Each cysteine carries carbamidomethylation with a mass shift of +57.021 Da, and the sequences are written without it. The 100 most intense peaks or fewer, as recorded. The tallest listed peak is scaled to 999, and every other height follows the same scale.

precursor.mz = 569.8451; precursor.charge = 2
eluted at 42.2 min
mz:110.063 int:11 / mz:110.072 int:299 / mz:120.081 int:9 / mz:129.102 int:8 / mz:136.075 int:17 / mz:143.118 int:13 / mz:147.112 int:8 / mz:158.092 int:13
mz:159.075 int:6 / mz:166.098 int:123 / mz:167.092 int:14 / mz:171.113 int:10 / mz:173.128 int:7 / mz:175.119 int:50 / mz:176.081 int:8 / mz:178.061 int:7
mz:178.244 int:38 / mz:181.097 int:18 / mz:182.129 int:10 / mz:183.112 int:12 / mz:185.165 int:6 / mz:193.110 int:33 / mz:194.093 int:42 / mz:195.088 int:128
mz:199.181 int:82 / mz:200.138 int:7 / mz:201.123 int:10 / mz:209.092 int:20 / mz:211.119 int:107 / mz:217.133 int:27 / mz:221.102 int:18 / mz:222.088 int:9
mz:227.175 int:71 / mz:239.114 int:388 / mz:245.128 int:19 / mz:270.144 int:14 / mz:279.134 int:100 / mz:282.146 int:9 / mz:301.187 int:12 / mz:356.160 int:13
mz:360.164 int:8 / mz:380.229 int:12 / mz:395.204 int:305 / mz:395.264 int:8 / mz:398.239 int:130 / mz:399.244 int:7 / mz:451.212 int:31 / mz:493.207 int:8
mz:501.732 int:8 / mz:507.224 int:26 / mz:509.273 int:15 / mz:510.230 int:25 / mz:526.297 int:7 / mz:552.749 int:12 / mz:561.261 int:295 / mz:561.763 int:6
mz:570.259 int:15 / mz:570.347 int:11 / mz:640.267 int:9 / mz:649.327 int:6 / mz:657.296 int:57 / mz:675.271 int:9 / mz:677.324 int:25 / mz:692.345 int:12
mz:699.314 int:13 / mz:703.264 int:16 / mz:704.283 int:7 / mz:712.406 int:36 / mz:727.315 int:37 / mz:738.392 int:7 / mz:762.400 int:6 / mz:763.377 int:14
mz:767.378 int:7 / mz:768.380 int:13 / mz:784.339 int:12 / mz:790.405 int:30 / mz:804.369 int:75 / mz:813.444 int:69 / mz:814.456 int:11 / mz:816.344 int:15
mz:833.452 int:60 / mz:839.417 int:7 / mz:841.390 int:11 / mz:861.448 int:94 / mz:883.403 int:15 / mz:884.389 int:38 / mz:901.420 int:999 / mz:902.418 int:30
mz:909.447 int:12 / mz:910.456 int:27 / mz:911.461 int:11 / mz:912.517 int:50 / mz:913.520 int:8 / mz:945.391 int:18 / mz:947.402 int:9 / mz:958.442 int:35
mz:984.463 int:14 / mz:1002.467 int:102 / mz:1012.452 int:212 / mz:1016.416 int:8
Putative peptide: LLVTSVQPPGK
Match probability: 90%
Precursor error: -0.1 ppm
Explained intensity: 10%
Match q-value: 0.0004
Order not shown by the fragments: S5-V6, P9-G10
Marked peaks: 147.112 y1; 301.187 y3; 398.239 y4; 526.297 y5; 712.406 y7; 813.444 y8; 912.517 y9; 227.175 b2; 129.102 y1-18; 380.229 y4-18; 509.273 y5-17; 199.181 a2; 399.244 y4 13C; 913.520 y9 13C

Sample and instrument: The sample comes from Moorella thermoacetica ATCC 39073. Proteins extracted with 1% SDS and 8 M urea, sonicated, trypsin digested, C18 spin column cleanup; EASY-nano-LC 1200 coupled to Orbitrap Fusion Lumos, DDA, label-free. Recorded for this sample: strain: ATCC 39073. Protease: trypsin. MS/MS on Orbitrap Fusion Lumos, fragmentation by HCD.